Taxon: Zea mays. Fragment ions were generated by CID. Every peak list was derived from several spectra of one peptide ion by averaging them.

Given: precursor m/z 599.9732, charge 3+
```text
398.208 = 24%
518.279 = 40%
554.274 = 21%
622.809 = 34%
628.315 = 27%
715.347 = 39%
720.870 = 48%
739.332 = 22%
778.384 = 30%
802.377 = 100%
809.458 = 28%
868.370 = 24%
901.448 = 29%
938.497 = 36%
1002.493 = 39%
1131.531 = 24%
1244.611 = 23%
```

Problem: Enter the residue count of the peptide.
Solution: 16 residues long.

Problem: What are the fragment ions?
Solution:
398.208 y3 +HNK
628.315 y5 +MV
715.347 y6 +S
802.377 y7 +S
901.448 y8 +V
1002.493 y9 +T
1131.531 y10 +E
1244.611 y11 +L
622.809 y11++
720.870 y13++ +PV
778.384 y14++ +D
554.274 b5

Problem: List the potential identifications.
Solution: ELDPVLETVSSMVHNK
Reliability: near certain, 99%

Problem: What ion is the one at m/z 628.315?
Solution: The peak at m/z 628.315 is y5: the last 5 residues (MVHNK), charge 1+.